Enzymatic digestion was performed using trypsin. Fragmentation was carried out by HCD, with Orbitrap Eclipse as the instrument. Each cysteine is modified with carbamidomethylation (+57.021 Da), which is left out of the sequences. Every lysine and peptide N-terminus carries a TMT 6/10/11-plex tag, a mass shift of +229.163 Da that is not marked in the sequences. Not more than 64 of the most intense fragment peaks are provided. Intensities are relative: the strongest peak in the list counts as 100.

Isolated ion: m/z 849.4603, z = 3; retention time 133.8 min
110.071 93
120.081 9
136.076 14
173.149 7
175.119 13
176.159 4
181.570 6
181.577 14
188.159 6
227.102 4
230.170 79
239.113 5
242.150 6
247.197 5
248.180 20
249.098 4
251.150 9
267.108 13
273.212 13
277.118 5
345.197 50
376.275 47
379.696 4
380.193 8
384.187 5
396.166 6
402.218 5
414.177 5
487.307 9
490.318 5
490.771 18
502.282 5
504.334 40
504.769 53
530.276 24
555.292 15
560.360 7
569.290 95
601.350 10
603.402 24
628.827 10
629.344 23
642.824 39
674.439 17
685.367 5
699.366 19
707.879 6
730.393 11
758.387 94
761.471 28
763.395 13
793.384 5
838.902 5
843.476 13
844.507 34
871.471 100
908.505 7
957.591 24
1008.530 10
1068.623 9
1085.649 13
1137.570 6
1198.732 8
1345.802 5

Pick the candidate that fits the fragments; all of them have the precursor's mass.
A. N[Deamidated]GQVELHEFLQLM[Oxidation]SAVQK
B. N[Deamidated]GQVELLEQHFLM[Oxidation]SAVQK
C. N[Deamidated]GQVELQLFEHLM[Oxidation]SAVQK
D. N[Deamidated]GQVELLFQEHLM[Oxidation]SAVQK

A
Matched b and y fragment ions: 19 for A, 13 for B, 13 for C and 13 for D.

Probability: 0.99
Fragment assignments:
immonium H: 110.071
immonium F: 120.081
intact tag: 230.170
int. HE-CO: 239.113
int. LQ: 242.150
int. HE-H2O: 249.098
int. LH: 251.150
int. HE: 267.108
int. EF: 277.118
b1: 345.197
y1: 376.275
int. ELH: 380.193
int. HEF-H2O: 396.166
b2: 402.218
int. HEF: 414.177
y2-NH3: 487.307
a3: 502.282
y2: 504.334
b7++: 504.769
b3: 530.276
b8++: 569.290
a4: 601.350
y3: 603.402
b4: 629.344
b9++: 642.824
y4: 674.439
b10++: 699.366
a5: 730.393
b5: 758.387
y5: 761.471
b11++: 763.395
a6: 843.476
y6-CH4SO: 844.507
b6: 871.471
y6: 908.505
y7-CH4SO: 957.591
b7: 1008.530
y8-CH4SO: 1085.649
b8: 1137.570
y9-CH4SO: 1198.732
y10-CH4SO: 1345.802